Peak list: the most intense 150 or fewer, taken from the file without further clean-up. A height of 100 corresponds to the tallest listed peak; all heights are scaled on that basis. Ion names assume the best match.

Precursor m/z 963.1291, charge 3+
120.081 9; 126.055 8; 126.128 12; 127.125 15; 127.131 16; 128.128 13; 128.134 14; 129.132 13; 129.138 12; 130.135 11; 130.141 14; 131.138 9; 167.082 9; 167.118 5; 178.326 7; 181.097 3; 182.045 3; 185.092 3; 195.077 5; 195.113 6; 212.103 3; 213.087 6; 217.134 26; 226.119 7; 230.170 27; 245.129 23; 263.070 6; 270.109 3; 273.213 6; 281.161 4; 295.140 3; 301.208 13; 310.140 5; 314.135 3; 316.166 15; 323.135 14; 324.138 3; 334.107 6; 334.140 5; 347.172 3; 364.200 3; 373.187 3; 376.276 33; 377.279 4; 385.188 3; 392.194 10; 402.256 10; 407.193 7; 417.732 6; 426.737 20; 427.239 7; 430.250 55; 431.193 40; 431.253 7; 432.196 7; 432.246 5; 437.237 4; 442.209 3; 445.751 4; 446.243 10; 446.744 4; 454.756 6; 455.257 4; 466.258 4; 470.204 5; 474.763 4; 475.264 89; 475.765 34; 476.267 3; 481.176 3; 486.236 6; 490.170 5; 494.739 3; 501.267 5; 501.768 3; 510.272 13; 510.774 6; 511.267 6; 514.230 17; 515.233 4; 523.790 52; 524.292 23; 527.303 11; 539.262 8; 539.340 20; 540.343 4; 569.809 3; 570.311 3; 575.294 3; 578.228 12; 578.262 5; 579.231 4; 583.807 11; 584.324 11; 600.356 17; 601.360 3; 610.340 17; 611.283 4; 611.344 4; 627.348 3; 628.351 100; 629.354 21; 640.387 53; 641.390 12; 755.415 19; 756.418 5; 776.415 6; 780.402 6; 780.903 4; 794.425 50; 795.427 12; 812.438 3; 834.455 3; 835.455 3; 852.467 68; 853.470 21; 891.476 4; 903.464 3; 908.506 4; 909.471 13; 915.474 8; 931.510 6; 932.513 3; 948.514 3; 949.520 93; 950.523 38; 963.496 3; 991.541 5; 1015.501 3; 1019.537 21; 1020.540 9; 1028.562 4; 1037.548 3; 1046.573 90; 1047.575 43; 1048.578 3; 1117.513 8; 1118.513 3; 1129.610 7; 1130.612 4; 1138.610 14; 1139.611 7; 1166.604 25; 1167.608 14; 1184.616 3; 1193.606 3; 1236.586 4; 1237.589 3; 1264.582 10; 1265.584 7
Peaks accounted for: 376.276 y(1) +K(tmt) | 539.340 y(2) +Y | 640.387 y(3) +T | 755.415 y(4) +D | 852.467 y(5) +P | 426.737 y(5)^2+ | 949.520 y(6) +P | 475.264 y(6)^2+ | 1046.573 y(7) +P | 523.790 y(7)^2+ | 1193.606 y(8) +M(ox) | 301.208 b(1) +(tmt)-A | 430.250 b(2) +E | 527.303 b(3) +P | 628.351 b(4) +T | 1117.513 b(8) | 1264.582 b(9) +F | 834.455 y(5)-H2O | 417.732 y(5)-H2O^2+ | 931.510 y(6)-H2O | 466.258 y(6)-H2O^2+ | 1028.562 y(7)-H2O | 1129.610 y(8)-CH4SO | 610.340 b(4)-H2O | 794.425 b(6)-H3PO4 | 891.476 b(7)-H3PO4 | 1019.537 b(8)-H3PO4 | 1166.604 b(9)-H3PO4 | 273.213 a(1) | 402.256 a(2) | 600.356 a(4) | 1236.586 a(9) | 167.118 internal-PP-CO | 185.092 internal-PD-CO | 195.113 internal-PP | 213.087 internal-PD | 217.134 internal-FP-CO | 226.119 internal-PQ | 245.129 internal-FP | 263.070 internal-DM(ox) | 310.140 internal-PPD | 314.135 internal-PDT | 316.166 internal-PFA | 334.107 internal-ADM(ox) | 334.140 internal-FAD | 373.187 internal-PQF | 407.193 internal-PPPD | 431.193 internal-PFAD | 481.176 internal-FADM(ox) | 490.170 internal-PS(ph)PQ | 578.228 internal-PFADM(ox) | 120.081 imm F | 230.170 intact tag | 126.128 reporter | 127.125 reporter | 127.131 reporter | 128.128 reporter | 128.134 reporter | 129.132 reporter | 129.138 reporter | 130.135 reporter | 130.141 reporter | 131.138 reporter | 377.279 y(1) 13C | 427.239 y(5)^2+ 13C | 431.253 b(2) 13C | 432.196 internal-PFAD 13C | 475.765 y(6)^2+ 13C | 476.267 y(6)^2+ 13C2 | 524.292 y(7)^2+ 13C | 540.343 y(2) 13C | 579.231 internal-PFADM(ox) 13C | 601.360 a(4) 13C | 611.344 b(4)-H2O 13C | 629.354 b(4) 13C | 641.390 y(3) 13C | 756.418 y(4) 13C | 795.427 b(6)-H3PO4 13C | 835.455 y(5)-H2O 13C | 853.470 y(5) 13C | 932.513 y(6)-H2O 13C | 950.523 y(6) 13C | 1020.540 b(8)-H3PO4 13C | 1047.575 y(7) 13C | 1048.578 y(7) 13C2 | 1118.513 b(8) 13C | 1130.612 y(8)-CH4SO 13C | 1167.608 b(9)-H3PO4 13C | 1237.589 a(9) 13C | 1265.584 b(9) 13C
Candidates, best first:
- (tmt)-AEPTPS(ph)PQFPFADM(ox)PPPDTYK(tmt) | confident
Chemical formula: C124[13C]8H194N25[15N]2O41PS; Precursor mass error: +2.1 ppm; Matched intensity: 82%; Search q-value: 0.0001; Protein's organism: Mus musculus

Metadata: The sample was taken from Mus musculus. Experimental condition: strain: C57BL/6J; material: quadriceps muscle; extract: TiO2 phosphopeptide enrichment (acetyl-lysine flow-through); sex: male; mixed groups: young, aged, aged + Corylin, pooled reference. Cleaved with trypsin. The mass spectrometer was Orbitrap Fusion Lumos.